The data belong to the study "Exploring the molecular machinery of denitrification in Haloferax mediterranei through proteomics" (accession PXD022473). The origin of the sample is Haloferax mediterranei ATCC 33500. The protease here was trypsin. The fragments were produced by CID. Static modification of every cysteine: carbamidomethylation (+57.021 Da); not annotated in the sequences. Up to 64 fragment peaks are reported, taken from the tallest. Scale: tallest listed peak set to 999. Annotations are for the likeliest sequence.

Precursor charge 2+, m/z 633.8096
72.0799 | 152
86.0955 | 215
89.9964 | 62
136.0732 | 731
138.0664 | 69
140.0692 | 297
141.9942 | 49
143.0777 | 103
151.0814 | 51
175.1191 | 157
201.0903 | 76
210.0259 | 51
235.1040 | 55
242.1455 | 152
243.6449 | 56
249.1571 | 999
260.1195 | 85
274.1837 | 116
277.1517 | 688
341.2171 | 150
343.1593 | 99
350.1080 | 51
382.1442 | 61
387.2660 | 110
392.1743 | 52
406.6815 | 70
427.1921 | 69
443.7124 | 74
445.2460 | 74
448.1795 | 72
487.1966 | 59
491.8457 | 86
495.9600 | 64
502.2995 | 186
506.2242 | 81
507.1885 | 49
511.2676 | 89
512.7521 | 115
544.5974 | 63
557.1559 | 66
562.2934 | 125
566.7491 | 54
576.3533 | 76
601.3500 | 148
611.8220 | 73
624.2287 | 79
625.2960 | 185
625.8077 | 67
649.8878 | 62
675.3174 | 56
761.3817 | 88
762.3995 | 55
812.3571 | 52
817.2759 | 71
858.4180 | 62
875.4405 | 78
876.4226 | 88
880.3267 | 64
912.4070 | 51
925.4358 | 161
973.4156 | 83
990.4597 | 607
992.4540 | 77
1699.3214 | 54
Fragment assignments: 175.1191 = y1 +R; 274.1837 = y2 +V; 387.2660 = y3 +I; 502.2995 = y4 +D; 761.3817 = y6 +CV; 875.4405 = y7 +N; 990.4597 = y8 +D; 277.1517 = b2 +YI; 392.1743 = b3 +D; 506.2242 = b4 +N; 880.3267 = b7 +CVD; 858.4180 = y7-NH3; 973.4156 = y8-NH3; 249.1571 = a2; 625.2960 = precursor-NH3²⁺; 343.1593 = int IDN; 72.0799 = imm V; 86.0955 = imm L/I; 136.0732 = imm Y
Best match: YIDNCVDIVR [high, 99%]
Calculated monoisotopic mass: 1265.6074 Da
Bonds covered: 7 of 9
Species: Haloferax mediterranei